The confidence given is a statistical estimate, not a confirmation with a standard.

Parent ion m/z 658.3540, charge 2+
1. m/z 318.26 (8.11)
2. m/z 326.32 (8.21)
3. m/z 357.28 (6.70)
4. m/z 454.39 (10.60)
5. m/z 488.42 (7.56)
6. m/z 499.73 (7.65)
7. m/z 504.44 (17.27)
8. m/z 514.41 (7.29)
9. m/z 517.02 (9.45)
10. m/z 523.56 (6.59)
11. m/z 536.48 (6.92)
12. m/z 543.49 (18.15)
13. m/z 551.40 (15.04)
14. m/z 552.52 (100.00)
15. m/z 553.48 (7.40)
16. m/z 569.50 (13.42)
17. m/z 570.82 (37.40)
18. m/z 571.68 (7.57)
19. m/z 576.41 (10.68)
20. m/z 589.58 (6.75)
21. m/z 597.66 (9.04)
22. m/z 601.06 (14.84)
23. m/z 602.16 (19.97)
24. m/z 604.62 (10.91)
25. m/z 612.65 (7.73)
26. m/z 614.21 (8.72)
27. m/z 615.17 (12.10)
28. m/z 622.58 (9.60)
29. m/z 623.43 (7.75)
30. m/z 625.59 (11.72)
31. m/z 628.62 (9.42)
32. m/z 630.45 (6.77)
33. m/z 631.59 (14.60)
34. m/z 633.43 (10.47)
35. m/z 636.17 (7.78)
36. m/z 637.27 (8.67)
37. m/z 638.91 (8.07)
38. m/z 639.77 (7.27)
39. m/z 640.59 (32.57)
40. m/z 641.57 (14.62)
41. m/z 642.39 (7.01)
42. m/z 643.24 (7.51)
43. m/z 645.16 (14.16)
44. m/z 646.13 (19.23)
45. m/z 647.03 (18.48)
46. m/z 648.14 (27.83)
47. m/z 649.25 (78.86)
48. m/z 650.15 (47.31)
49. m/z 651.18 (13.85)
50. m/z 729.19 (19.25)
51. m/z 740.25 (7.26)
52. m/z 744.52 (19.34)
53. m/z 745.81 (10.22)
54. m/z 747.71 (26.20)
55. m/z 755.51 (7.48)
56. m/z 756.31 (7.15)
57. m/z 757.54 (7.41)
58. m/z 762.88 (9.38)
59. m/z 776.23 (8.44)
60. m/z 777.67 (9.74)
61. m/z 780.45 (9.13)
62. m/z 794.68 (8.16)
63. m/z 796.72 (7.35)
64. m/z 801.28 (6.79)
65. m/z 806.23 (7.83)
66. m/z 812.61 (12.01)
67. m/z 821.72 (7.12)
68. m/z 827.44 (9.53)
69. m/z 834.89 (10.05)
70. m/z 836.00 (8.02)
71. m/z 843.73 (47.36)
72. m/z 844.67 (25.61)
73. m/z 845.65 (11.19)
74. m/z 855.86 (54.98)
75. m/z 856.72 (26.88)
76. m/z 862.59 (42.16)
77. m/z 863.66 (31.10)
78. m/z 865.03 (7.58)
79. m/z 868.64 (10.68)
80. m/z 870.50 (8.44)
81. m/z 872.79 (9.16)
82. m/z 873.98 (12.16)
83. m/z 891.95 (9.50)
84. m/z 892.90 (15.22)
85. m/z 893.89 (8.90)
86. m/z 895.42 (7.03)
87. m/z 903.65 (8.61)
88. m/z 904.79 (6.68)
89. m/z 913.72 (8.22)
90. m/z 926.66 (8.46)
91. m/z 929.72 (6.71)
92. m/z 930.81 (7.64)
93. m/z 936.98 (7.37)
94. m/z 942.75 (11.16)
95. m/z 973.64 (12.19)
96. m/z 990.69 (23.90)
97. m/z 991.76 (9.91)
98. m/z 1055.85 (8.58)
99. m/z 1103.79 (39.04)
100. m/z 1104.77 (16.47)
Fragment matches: y3 = 318.26, b3 = 326.32, b4 = 454.39, y4 = 504.44, b5-NH3 or y10^2 = 552.52, b5 = 569.50, y11^2 = 602.16, precursor-H2O^2 = 649.25, y7 = 747.71, b8-H2O = 794.68, b8 = 812.61, y8 = 862.59, y9-NH3 = 973.64, y9 = 990.69, y9 iso1 = 991.76, y10 = 1103.79, y10 iso1 = 1104.77
Hits:
  LVLQDGSVWNGK (confidence 99%)
Molecular formula: C59H94N16O18 | Share of listed intensity explained: 30% | Cleavages seen: 7 of 11 | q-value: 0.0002 | Measured neutral mass: 1314.693 Da

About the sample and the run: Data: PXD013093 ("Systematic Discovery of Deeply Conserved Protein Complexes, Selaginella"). Taxonomy: Selaginella moellendorffii. Recorded for this sample: run type: fraction series; material: green tissue; extract: native protein extract, size exclusion chromatography; fraction: SEC fraction 04. The proteins had been digested by trypsin. Note that the instrument was Orbitrap Fusion Lumos. MS2 resolution: low (0.5 m/z tolerance).